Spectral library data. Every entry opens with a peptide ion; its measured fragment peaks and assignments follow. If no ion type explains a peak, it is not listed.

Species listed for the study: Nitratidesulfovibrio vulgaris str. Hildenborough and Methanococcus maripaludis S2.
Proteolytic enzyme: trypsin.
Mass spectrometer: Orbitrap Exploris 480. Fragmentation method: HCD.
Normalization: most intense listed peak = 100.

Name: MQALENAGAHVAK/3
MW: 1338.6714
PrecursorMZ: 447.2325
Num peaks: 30
101.071 6 imm. Q
102.055 34 imm. E
104.053 100 imm. M
110.072 21 imm. H
129.102 45 y1-H2O
130.086 19 y1-NH3
147.113 41 y1
201.124 37 y2-NH3
218.150 24 y2
227.644 9 y4(2+)
243.079 17 b2-NH3
266.125 10 GAH internal
291.673 6 y6(2+)
317.219 10 y3
327.193 9 y7(2+)
331.143 21 b3
365.193 8 GAHV internal
439.730 18 y9-H2O(2+)
454.280 13 y4
525.312 11 y5
531.792 6 y11-H2O(2+)
540.794 11 y11(2+)
582.337 51 y6
595.812 53 y12-H2O(2+)
596.314 57 y12-NH3(2+)
653.371 32 y7
767.418 38 y8
878.446 8 y9-H2O
879.445 12 y9-NH3
896.457 36 y9
P(correct): 99%

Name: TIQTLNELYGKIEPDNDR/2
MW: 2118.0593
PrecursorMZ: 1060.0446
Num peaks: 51
101.071 13 imm. Q
175.120 33 y1
187.145 27 a2
212.105 8 QT-H2O internal
215.140 13 b2
230.115 11 QT internal
325.188 5 b3-H2O
343.199 22 b3
357.180 4 LNE internal
404.190 36 y3
426.238 21 b4-H2O
444.248 22 b4
457.244 6 QTLN internal
458.229 6 TLNE internal
539.321 15 b5-H2O
557.332 7 b5
616.272 100 y5
654.347 6 b6-NH3
671.373 5 b6
727.311 4 y6-H2O
745.314 50 y6
773.373 4 y13-NH3(2+)
781.880 6 y13(2+)
800.419 21 b7
838.425 7 y14(2+)
838.922 8 y14(2+) iso1
858.400 38 y7
888.947 14 y15(2+)
889.447 18 y15(2+) iso1
895.490 6 b8-H2O
896.478 7 b8-NH3
913.502 8 b8
943.963 6 y16-H2O(2+)
944.466 22 y16-NH3(2+)
952.979 25 y16(2+)
953.477 35 y16(2+) iso1
986.498 16 y8
1009.515 4 y17(2+)
1043.517 71 y9
1051.046 14 prec-H2O(2+)
1051.538 36 prec-NH3(2+)
1076.569 4 b9
1206.582 52 y10
1319.665 27 y11
1357.735 4 b12-NH3
1374.769 14 b12
1448.719 14 y12
1503.812 16 b13
1562.751 29 y13
1675.840 7 y14
1715.905 4 b15
P(correct): 99%

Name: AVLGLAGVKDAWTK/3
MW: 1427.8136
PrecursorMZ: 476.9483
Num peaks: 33
129.103 11 y1-H2O
130.087 5 y1-NH3
143.118 100 a2
147.113 13 y1
159.092 3 imm. W
171.113 39 b2
185.166 4 VL-CO internal
213.161 3 VL internal
230.151 3 y2-H2O
242.151 5 GLA internal
248.162 11 y2
270.182 1 VLG internal
284.198 13 b3
299.174 4 GLAG internal
355.236 2 LGLA internal
434.243 4 y3
452.750 8 y8(2+)
488.268 24 y9(2+)
505.278 10 y4
535.808 1 y10-H2O(2+)
544.812 14 y10(2+)
564.312 2 y11-H2O(2+)
573.321 56 y11(2+)
602.297 2 y5-H2O
620.305 8 y5
620.861 3 y12-H2O(2+)
629.864 75 y12(2+)
730.393 1 y6-H2O
748.405 14 y6
847.472 5 y7
904.492 25 y8
975.529 21 y9
1088.621 2 y10
P(correct): 99%

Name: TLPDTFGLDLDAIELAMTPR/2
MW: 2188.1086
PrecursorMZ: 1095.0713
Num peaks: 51
120.081 4 imm. F
175.120 5 y1
185.093 6 PD-CO internal
187.145 44 a2
213.088 37 PD internal
215.140 16 b2
221.130 4 TF-CO internal
249.124 5 TF internal
255.146 4 y2-NH3
272.173 28 y2
286.141 6 GLD internal
296.125 28 PDT-H2O internal
306.147 5 TFG internal
314.136 66 PDT internal
373.221 35 y3
419.230 3 TFGL internal
427.222 3 b4
433.211 20 FGLD internal
461.205 17 PDTF internal
504.262 20 y4
510.259 6 b5-H2O
518.226 12 PDTFG internal
528.270 5 b5
575.300 42 y5
631.311 22 PDTFGL internal
647.342 5 a6
657.327 11 b6-H2O
675.331 4 b6
688.384 32 y6
714.348 11 b7-H2O
732.356 4 b7
817.429 56 y7
827.429 7 b8-H2O
930.513 34 y8
978.992 18 y18-H2O(2+)
979.497 31 y18-NH3(2+)
988.001 66 y18(2+)
988.502 100 y18(2+) iso1
1001.549 53 y9
1086.562 3 prec-NH3(2+)
1116.577 71 y10
1229.663 51 y11
1241.607 3 b12-H2O
1327.675 3 y12-NH3
1344.690 89 y12
1457.774 22 y13
1514.796 79 y14
1661.880 23 y15
1762.919 7 y16
1763.918 8 y16 iso1
1877.931 4 y17
P(correct): 99%

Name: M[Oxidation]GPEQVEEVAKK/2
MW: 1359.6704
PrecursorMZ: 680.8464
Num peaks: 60
101.071 3 imm. Q
129.103 36 y1-H2O
130.087 8 y1-NH3
141.067 4 b2-CH4SO
147.113 19 y1
177.070 11 a2
199.108 4 PE-CO internal
200.140 12 AK internal
205.065 19 b2
227.104 12 PE internal
238.120 3 b3-CH4SO
257.197 3 y2-H2O
275.209 16 y2
284.127 3 GPE internal
302.117 4 b3
346.246 21 y3
355.163 11 PEQ internal
358.163 3 VEE internal
367.163 4 b4-CH4SO
403.165 5 a4
412.187 2 GPEQ internal
413.151 2 b4-H2O
429.199 2 EEVA internal
431.161 10 b4
445.315 12 y4
454.234 2 PEQV internal
495.222 4 b5-CH4SO
521.281 3 y9-H2O(2+)
530.287 2 y9(2+)
542.197 3 b5-NH3
559.220 11 b5
569.807 3 y10-H2O(2+)
570.304 9 y10-NH3(2+)
574.359 12 y5
578.816 75 y10(2+)
594.289 4 b6-CH4SO
598.818 3 y11-NH3(2+)
607.328 18 y11(2+)
641.265 5 b6-NH3
648.846 100 prec-CH4SO(2+)
658.287 7 b6
671.841 15 prec-H2O(2+)
672.335 17 prec-NH3(2+)
685.394 3 y6-H2O
703.402 33 y6
712.321 3 PEQVEE internal
787.338 4 b7
802.471 34 y7
852.375 5 b8-CH4SO
912.521 4 y8-H2O
913.505 10 y8-NH3
916.379 8 b8
930.530 25 y8
951.448 6 b9-CH4SO
1015.449 7 b9
1022.480 6 b10-CH4SO
1059.575 11 y9
1086.483 7 b10
1156.625 26 y10
1213.648 16 y11
P(correct): 99%